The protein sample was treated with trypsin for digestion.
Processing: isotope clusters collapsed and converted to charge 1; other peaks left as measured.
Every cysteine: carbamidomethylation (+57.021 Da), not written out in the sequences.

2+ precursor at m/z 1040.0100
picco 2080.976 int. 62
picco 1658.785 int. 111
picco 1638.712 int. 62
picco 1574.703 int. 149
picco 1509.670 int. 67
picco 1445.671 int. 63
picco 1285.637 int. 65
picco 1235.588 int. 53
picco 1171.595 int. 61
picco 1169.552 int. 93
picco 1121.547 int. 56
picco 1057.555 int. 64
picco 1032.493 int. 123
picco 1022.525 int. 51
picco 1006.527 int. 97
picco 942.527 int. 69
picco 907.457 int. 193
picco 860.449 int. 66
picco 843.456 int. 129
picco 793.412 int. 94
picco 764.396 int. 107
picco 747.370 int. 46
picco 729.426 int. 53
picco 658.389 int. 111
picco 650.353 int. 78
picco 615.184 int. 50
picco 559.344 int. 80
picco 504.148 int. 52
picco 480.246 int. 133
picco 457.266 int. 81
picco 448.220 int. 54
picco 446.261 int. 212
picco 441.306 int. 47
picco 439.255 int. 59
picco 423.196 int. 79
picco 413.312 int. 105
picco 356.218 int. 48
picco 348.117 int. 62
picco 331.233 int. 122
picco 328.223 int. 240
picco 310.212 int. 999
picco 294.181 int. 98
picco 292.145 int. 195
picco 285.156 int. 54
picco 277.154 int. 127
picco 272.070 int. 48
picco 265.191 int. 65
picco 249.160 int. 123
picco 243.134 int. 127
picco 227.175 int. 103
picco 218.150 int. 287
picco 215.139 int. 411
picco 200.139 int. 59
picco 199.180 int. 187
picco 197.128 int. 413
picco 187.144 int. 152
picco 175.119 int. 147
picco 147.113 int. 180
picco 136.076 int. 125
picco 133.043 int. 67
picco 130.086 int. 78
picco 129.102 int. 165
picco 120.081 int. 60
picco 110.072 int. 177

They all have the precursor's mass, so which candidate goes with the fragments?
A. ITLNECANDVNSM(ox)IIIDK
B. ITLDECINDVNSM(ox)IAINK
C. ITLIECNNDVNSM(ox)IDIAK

Option C. The b and y ions that match come to 3 for A, 3 for B and 15 for C.

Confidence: very strong, 99%
Peak labels: y1-H2O = 129.102 | y1-NH3 = 130.086 | immonium C(cam) = 133.043 | y1 = 147.113 | a2 = 187.144 | b2-H2O = 197.128 | int(LI-CO) = 199.180 | y2-H2O = 200.139 | b2 = 215.139 | y2 = 218.150 | int(LI) = 227.175 | int(IE) = 243.134 | b3-H2O = 310.212 | b3 = 328.223 | y3 = 331.233 | int(LIE) = 356.218 | a4 = 413.312 | b4 = 441.306 | y4 = 446.261 | int(TLIE) = 457.266 | int(CNND) = 504.148 | y5 = 559.344 | y7 = 793.412 | y8-CH4SO = 843.456 | y8 = 907.457 | y9-CH4SO = 942.527 | y9 = 1006.527 | y10-CH4SO = 1057.555 | y10 = 1121.547 | y11-CH4SO = 1171.595 | y11 = 1235.588 | y12-CH4SO = 1285.637 | y13-CH4SO = 1445.671 | y13 = 1509.670 | y14-CH4SO = 1574.703 | y14 = 1638.712